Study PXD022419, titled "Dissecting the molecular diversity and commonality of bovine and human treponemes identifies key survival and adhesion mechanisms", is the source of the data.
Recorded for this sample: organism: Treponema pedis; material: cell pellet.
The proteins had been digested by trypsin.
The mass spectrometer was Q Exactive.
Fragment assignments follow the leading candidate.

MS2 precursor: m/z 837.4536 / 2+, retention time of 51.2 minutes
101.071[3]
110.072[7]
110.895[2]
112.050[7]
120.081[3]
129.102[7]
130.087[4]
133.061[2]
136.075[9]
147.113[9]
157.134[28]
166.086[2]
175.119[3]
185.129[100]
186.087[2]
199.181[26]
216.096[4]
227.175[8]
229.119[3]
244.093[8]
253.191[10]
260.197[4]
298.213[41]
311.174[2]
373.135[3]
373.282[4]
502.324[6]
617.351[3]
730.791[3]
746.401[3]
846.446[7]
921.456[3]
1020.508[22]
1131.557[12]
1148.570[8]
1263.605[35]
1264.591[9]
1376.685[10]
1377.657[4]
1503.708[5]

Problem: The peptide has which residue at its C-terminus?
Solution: Lysine (K)

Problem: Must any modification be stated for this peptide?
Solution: The answer is no.

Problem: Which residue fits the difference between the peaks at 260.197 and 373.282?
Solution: Observed 113.085, residue mass 113.084, matched to leucine or isoleucine (L/I).

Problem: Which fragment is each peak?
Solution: 147.11 -> y1, 260.20 -> y2, 373.28 -> y3, 502.32 -> y4, 617.35 -> y5, 1148.57 -> y10, 1263.61 -> y11, 1376.69 -> y12, 185.13 -> b2, 298.21 -> b3, 129.10 -> y1-H2O, 130.09 -> y1-NH3, 1131.56 -> y10-NH3, 157.13 -> a2, 199.18 -> LI-CO internal, 216.10 -> QS internal, 227.18 -> LI internal, 229.12 -> ID internal, 244.09 -> DQ internal, 373.14 -> QDE internal, 101.07 -> Imm-Q

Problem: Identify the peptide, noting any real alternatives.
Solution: IALIDQSSTQDELLK, probability 0.99

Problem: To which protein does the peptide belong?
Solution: Uncharacterized protein (TPE_1131, S5ZM22, Treponema pedis), residues 174 to 188.

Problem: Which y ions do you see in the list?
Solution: y1, y2, y3, y4, y5, y10, y11 and y12.